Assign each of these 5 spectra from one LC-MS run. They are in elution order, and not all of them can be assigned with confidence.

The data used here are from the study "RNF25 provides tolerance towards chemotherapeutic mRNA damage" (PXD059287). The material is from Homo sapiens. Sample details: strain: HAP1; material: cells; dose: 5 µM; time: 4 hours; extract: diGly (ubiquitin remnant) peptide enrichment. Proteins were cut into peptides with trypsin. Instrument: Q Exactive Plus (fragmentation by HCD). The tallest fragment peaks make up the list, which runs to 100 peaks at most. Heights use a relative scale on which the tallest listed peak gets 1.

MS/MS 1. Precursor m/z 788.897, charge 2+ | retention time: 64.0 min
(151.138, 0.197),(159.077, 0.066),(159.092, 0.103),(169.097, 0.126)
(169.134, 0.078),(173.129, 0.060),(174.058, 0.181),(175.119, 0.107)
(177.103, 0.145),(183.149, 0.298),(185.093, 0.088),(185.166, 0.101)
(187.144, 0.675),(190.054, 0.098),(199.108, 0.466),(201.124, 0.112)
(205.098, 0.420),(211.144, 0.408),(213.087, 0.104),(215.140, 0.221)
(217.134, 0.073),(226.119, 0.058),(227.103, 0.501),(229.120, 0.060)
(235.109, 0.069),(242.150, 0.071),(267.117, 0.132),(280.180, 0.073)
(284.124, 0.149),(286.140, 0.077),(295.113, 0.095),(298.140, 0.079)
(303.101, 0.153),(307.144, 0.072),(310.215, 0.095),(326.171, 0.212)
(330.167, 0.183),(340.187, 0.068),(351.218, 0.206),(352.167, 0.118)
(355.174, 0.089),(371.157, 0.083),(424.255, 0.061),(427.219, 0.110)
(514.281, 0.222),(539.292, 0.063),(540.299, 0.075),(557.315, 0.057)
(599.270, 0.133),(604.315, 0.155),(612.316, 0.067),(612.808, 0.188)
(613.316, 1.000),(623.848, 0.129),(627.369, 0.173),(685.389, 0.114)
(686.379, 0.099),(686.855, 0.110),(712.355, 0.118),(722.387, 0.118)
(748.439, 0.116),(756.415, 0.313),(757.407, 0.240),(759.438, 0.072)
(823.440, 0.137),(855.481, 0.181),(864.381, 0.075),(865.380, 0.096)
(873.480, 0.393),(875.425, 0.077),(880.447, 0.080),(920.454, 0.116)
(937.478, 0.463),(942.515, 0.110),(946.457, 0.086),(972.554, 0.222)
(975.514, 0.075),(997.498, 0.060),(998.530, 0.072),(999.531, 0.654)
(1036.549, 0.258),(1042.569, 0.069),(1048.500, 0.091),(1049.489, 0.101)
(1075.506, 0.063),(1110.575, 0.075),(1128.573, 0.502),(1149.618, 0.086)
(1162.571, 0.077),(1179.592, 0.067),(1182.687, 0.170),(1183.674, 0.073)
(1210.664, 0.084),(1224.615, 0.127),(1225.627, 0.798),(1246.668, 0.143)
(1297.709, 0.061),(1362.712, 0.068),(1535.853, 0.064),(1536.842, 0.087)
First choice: FGFPEGSVELYAEK(+4.03), confident
Ions assigned: 151.138 (y1+); 177.103 (a2+); 205.098 (b2+); 280.180 (y2+); 284.124 (PEG internal); 351.218 (y3+); 352.167 (b3+); 371.157 (PEGS internal); 514.281 (y4+); 599.270 (PEGSVE internal); 604.315 (y11-H2O++); 613.316 (y11++); 627.369 (y5+); 686.855 (y12++); 756.415 (y6+); 855.481 (y7+); 942.515 (y8+); 999.531 (y9+); 1110.575 (y10-H2O+); 1128.573 (y10+); 1225.627 (y11+)

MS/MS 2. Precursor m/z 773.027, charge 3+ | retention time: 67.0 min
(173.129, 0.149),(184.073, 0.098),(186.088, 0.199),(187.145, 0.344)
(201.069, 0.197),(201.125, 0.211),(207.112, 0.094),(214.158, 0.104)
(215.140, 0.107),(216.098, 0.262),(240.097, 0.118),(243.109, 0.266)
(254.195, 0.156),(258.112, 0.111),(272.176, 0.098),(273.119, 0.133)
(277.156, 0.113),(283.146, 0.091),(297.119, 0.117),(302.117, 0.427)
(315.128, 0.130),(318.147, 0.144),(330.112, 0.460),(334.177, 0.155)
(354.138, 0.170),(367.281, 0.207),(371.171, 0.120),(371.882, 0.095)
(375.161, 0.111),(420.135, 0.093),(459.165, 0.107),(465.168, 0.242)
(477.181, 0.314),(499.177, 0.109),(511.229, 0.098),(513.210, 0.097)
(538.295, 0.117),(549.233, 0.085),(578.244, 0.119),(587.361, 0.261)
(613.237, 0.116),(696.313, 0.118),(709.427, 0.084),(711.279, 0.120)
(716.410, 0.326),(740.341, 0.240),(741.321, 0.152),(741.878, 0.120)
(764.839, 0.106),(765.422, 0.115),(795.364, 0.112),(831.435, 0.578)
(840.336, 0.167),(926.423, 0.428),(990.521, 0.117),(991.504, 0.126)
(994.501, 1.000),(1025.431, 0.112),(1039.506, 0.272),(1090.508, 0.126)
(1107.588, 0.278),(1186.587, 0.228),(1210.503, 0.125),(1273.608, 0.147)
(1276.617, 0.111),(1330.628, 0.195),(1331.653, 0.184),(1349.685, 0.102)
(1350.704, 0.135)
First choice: TC[+125.0477]FYAEQGGQIYDEGYLVK[+8.0142], fairly confident
Ions assigned: 243.109 (QGG internal); 254.195 (y2+); 297.119 (EQG-H2O internal); 302.117 (a2+); 315.128 (EQG internal); 330.112 (b2+); 334.177 (GYL internal); 367.281 (y3+); 371.171 (QGGQ internal); 459.165 (b3-H2O+); 477.181 (b3+); 587.361 (y5+); 711.279 (b5+); 716.410 (y6+); 831.435 (y7+); 840.336 (b6+); 994.501 (y8+); 1107.588 (y9+); 1210.503 (b10+); 1331.653 (y12-H2O+); 1349.685 (y12+)

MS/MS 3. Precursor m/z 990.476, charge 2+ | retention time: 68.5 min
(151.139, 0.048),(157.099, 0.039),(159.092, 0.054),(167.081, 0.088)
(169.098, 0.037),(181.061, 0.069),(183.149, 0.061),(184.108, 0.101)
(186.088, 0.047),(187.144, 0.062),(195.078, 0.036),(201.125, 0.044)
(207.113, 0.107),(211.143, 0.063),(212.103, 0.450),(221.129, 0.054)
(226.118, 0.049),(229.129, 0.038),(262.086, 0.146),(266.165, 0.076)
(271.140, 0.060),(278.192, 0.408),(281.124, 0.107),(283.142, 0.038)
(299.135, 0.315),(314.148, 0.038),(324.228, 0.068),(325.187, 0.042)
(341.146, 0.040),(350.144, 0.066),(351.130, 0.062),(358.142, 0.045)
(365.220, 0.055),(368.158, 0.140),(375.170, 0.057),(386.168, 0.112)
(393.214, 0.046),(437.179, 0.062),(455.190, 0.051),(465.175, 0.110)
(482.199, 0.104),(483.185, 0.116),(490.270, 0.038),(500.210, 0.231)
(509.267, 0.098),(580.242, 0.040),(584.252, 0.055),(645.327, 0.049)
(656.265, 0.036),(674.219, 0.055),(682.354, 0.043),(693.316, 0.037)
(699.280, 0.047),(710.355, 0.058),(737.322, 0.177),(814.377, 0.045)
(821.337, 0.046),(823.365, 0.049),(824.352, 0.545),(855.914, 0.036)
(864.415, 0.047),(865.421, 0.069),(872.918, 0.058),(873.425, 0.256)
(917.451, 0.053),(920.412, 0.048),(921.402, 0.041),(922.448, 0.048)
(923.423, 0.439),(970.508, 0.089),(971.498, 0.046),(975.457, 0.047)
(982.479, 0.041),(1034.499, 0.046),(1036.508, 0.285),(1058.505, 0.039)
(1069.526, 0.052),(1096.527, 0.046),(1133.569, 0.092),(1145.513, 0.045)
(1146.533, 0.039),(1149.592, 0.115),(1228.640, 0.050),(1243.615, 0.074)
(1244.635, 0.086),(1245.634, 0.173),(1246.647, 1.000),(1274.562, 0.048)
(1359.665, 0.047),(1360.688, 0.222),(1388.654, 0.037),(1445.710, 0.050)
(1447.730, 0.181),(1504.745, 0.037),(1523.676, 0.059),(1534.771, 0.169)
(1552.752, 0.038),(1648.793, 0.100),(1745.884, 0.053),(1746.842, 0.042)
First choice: FSPNSSNPIIVSC[+125.0477]GWDK[+4.0251], fairly confident
Ions assigned: 151.139 (y1+); 159.092 (imm(W)); 183.149 (PI-CO internal); 184.108 (PN-CO internal); 207.113 (a2+); 211.143 (PI internal); 212.103 (PN internal); 266.165 (y2+); 281.124 (SPN-H2O internal); 299.135 (SPN internal); 314.148 (b3-H2O+); 324.228 (PII internal); 325.187 (NPI internal); 386.168 (SPNS internal); 500.210 (PNSSN internal); 509.267 (y4+); 737.322 (y5+); 824.352 (y6+); 864.415 (y15-H2O++); 873.425 (y15++); 923.423 (y7+); 1036.508 (y8+); 1149.592 (y9+); 1228.640 (y10-H2O+); 1246.647 (y10+); 1360.688 (y11+); 1447.730 (y12+); 1648.793 (y14+)

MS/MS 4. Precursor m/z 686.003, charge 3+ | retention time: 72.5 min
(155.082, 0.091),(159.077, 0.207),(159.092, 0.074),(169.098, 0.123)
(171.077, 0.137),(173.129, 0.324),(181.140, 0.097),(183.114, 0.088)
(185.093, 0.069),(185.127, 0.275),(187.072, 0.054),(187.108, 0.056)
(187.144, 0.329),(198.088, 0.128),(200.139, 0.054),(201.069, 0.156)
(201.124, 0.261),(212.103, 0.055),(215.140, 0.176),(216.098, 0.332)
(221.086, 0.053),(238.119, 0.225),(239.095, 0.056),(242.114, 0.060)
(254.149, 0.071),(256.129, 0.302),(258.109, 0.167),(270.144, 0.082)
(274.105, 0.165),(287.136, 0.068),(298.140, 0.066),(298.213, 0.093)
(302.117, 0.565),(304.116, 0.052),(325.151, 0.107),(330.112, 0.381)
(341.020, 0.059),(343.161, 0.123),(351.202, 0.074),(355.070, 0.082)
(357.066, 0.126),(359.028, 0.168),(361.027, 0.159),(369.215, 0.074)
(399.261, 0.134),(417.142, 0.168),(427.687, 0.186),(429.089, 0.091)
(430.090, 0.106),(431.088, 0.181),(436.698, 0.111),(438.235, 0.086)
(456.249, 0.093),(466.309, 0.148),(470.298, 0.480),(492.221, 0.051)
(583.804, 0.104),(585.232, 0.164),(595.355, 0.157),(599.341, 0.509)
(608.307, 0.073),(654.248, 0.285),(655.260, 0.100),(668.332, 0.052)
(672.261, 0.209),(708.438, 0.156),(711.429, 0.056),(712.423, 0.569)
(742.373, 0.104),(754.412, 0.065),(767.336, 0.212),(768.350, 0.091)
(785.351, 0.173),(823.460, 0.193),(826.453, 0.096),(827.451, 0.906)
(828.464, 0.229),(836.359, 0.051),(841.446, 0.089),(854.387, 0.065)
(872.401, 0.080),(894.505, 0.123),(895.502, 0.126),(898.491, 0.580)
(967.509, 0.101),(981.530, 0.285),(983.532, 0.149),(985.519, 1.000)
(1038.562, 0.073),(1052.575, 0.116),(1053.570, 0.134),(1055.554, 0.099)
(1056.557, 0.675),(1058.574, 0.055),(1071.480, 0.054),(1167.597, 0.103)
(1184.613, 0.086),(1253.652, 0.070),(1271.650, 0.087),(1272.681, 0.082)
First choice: TC[+125.0477]SPASLSQASADLEATLR[+10.0083], fairly confident
Ions assigned: 159.077 (AS internal); 169.098 (PA internal); 173.129 (SL-CO internal); 183.114 (SL-H2O internal); 185.093 (SP internal); 185.127 (y1+); 187.072 (AD internal); 187.144 (TL-CO internal); 198.088 (SQ-H2O internal); 201.124 (SL internal); 215.140 (TL internal); 216.098 (SQ internal); 238.119 (SPA-H2O internal); 256.129 (SPA internal); 274.105 (SAD internal); 287.136 (SQA internal); 298.213 (y2+); 302.117 (a2+); 330.112 (b2+); 343.161 (SPAS internal); 369.215 (PASL internal); 399.261 (y3+); 417.142 (b3+); 456.249 (PASLS internal); 470.298 (y4+); 583.804 (y11-H2O++); 585.232 (b5+); 599.341 (y5+); 654.248 (b6-H2O+); 672.261 (b6+); 712.423 (y6+); 767.336 (b7-H2O+); 785.351 (b7+); 827.451 (y7+); 898.491 (y8+); 967.509 (y9-H2O+); 985.519 (y9+); 1038.562 (y10-H2O+); 1056.557 (y10+); 1071.480 (b10+); 1167.597 (y11-NH3+); 1184.613 (y11+); 1253.652 (y12-H2O+); 1271.650 (y12+)

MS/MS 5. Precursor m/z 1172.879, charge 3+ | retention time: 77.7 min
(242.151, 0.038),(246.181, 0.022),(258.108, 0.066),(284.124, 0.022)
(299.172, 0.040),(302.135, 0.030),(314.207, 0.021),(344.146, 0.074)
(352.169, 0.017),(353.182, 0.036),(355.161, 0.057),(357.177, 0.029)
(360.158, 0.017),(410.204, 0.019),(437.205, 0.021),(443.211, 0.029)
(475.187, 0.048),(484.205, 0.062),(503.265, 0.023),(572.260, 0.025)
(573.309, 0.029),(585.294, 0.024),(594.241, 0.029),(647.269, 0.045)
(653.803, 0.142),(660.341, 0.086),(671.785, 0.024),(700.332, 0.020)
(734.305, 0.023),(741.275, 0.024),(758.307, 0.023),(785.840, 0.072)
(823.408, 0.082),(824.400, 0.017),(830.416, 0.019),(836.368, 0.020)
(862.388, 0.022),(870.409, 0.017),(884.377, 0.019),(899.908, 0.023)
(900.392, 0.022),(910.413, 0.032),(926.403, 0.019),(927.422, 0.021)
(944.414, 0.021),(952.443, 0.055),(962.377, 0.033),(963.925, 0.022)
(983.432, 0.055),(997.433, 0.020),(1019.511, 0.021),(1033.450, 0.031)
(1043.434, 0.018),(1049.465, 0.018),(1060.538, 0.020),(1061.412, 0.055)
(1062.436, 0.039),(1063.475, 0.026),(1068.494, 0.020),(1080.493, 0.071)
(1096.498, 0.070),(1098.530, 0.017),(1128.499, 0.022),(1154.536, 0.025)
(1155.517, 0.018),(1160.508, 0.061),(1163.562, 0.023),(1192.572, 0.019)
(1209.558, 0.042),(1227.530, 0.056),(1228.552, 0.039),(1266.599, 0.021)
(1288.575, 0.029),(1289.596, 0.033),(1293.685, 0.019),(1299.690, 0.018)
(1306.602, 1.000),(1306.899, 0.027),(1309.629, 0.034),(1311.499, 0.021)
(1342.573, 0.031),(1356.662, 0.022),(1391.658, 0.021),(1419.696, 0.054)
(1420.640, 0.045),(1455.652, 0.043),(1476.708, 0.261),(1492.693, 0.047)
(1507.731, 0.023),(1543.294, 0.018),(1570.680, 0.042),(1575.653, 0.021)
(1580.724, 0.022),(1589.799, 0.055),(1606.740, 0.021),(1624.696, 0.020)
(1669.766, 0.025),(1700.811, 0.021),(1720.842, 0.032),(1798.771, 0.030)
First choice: VSDYEM[+15.9949]K[+114.0429]LMDLDVEQLGIPEQEYSC[+125.0477]VVK with an M+1 precursor, leaning or VSDYEM[+15.9949]K[+114.0429]LMDLDVEQ[+0.9840]LGIPEQEYSC[+125.0477]VVK, doubtful
Deamidation and a 13C precursor both add about 1 Da.
Ions assigned for the first candidate: 242.151 (QL internal); 246.181 (y2+); 258.108 (EQ internal); 284.124 (b3-H2O+); 299.172 (QLG internal); 302.135 (b3+); 344.146 (DLD internal); 355.161 (PEQ internal); 357.177 (VEQ internal); 360.158 (LMD internal); 443.211 (DLDV internal); 475.187 (MDLD internal); 484.205 (PEQE internal); 503.265 (M[+15.9949]K[+114.0429]L internal); 573.309 (y4+); 594.241 (b5+); 647.269 (PEQEY internal); 653.803 (y10++); 660.341 (y5+); 671.785 (b10++); 734.305 (PEQEYS internal); 741.275 (b6+); 785.840 (b12++); 823.408 (y6+); 899.908 (b14++); 952.443 (y7+); 963.925 (b15++); 983.432 (b7+); 1063.475 (y8-NH3+); 1080.493 (y8+); 1096.498 (b8+); 1209.558 (y9+); 1227.530 (b9+); 1288.575 (y10-H2O+); 1289.596 (y10-NH3+); 1306.602 (y10+); 1342.573 (b10+); 1391.658 (b11-CH4SO+); 1419.696 (y11+); 1455.652 (b11+); 1476.708 (y12+); 1570.680 (b12+); 1589.799 (y13+); 1669.766 (b13+); 1700.811 (y14-NH3+); 1798.771 (b14+)